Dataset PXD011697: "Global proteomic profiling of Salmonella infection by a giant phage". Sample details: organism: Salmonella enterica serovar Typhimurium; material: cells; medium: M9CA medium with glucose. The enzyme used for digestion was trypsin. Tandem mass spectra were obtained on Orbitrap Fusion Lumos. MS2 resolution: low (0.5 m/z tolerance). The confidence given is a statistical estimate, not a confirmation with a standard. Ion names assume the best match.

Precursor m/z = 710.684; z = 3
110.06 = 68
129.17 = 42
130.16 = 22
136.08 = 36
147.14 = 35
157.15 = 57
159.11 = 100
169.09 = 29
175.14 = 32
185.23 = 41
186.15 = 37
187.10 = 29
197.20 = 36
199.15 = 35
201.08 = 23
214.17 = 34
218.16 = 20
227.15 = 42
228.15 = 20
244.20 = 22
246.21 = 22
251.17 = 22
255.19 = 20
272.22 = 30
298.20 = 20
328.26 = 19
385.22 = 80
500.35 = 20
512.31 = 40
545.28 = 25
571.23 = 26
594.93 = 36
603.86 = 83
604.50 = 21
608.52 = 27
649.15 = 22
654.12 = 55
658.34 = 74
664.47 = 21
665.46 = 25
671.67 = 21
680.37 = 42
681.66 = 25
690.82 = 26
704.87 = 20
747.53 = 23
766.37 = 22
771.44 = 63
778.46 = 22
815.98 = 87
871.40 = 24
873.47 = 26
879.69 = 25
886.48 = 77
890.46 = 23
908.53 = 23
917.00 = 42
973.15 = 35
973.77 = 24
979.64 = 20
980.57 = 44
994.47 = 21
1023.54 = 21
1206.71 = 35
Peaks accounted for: 159.11 imm. W, 815.98 y14^2 or b14^2, 385.22 y3, 886.48 y8, 658.34 y6, 110.06 imm. H, 771.44 y7, 157.15 y1-18, 680.37 b11^2, 512.31 y9^2, 973.15 y16^2, 175.14 y1, 272.22 y2, 169.09 b2-17, 873.47 b15^2, 690.82 y12^2, 571.23 y5, 545.28 b9-18^2, 871.40 y15-17^2 or y15-18^2, 747.53 y13^2, 649.15 y16^3, 1023.54 y9, 994.47 b8, 500.35 y4, 255.19 y2-17, 704.87 prec-18^3
Best match: ANWQHIDELHDISADLPR [very high]
Modifications: none; Calculated monoisotopic mass: 2129.0290 Da; Backbone bonds with an ion: 13 of 17; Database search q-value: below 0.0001; Neutral mass: 2129.030 Da; Order taken from the database: A1-N2, W3-H5, D7-E8